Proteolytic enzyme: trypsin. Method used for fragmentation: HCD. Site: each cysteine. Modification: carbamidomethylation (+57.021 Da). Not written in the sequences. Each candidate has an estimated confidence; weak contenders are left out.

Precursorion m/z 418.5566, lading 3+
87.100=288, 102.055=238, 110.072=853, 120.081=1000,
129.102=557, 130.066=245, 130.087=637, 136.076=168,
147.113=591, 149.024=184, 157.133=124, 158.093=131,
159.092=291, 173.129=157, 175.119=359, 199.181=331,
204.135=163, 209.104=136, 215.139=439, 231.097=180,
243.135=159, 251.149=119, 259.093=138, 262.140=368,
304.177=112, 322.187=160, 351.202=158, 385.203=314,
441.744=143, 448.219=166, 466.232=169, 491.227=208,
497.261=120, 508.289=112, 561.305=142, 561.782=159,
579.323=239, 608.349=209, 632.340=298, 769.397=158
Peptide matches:
1) LEELHALWDK (99%)
Mods: none
Elemental formula: C58H88N14O17
Explained intensity: 59%
Neutral mass: 1252.648 Da
Order not shown by the fragments: L1-E2
Assignments:
87.100=288 = ?, 102.055=238 = immonium E, 110.072=853 = immonium H, 120.081=1000 = ?,
129.102=557 = y1-H2O, 130.066=245 = ?, 130.087=637 = y1-NH3, 136.076=168 = ?,
147.113=591 = y1, 149.024=184 = ?, 157.133=124 = ?, 158.093=131 = ?,
159.092=291 = immonium W, 173.129=157 = ?, 175.119=359 = ?, 199.181=331 = ?,
204.135=163 = ?, 209.104=136 = int(HA), 215.139=439 = a2, 231.097=180 = int(EE-CO),
243.135=159 = b2, 251.149=119 = int(LH), 259.093=138 = int(EE), 262.140=368 = y2,
304.177=112 = ?, 322.187=160 = int(LHA), 351.202=158 = ?, 385.203=314 = y6²⁺,
441.744=143 = y7²⁺, 448.219=166 = y3, 466.232=169 = ?, 491.227=208 = ?,
497.261=120 = y8-H2O²⁺, 508.289=112 = ?, 561.305=142 = y4, 561.782=159 = y9-H2O²⁺,
579.323=239 = ?, 608.349=209 = ?, 632.340=298 = y5, 769.397=158 = y6